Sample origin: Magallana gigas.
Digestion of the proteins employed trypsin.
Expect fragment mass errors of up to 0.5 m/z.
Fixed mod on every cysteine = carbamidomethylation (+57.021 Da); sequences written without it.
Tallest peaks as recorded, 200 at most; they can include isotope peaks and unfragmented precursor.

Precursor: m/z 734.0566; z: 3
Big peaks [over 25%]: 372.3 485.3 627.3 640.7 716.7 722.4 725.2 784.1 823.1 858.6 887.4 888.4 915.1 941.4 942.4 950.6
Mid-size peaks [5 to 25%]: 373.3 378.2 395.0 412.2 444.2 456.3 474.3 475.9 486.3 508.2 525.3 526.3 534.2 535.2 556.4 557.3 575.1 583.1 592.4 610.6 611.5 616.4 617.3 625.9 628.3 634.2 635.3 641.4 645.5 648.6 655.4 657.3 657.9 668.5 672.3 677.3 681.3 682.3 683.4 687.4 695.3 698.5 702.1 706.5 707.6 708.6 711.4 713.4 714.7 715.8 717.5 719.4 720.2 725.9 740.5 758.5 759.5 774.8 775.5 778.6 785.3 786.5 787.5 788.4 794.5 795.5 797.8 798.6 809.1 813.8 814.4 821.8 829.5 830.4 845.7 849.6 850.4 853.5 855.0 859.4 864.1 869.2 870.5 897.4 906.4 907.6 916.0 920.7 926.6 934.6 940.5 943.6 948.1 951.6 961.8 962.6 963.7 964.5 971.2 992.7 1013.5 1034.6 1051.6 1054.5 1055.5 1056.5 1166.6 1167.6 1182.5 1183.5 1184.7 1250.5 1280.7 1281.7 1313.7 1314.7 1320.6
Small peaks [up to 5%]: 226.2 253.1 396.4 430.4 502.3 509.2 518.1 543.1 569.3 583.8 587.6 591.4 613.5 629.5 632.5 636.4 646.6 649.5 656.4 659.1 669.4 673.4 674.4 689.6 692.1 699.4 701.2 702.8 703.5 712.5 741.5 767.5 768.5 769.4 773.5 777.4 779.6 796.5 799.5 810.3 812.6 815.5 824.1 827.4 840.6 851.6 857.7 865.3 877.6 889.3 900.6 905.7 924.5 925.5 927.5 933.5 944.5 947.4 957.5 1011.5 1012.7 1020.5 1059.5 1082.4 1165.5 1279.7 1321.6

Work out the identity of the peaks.
y3	372.3
y3 M+1	373.3
b4	474.3
y9^2	475.9
y4	485.3
y4 M+1	486.3
y5	556.4
y5 M+1	557.3
b11^2	625.9
y6	627.3
y6 M+1	628.3
b5	634.2
b5 M+1	635.3
y12^2	657.3
y7	740.5
y7 M+1	741.5
b14-H2O^2	778.6
y15^2	784.1
b14^2	787.5
b15^2	823.1
b16-H2O^2	849.6
y8	853.5
b16^2	858.6
y16^2	864.1
b8	887.4
b8 M+1	888.4
b17^2	915.1
y9	950.6
y9 M+1	951.6
y18^2	971.2
b11	1250.5
y12	1313.7
y12 M+1	1314.7

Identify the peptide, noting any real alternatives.
VCTICPGVFDTPLLAALPQK 0.99

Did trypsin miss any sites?
Zero.

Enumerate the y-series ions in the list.
y3, y4, y5, y6, y7, y8, y9, y12, y15, y16 and y18.

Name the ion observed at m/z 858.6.
m/z 858.6 represents b16^2, namely the first 16 residues (VCTICPGVFDTPLLAA), charge 2+.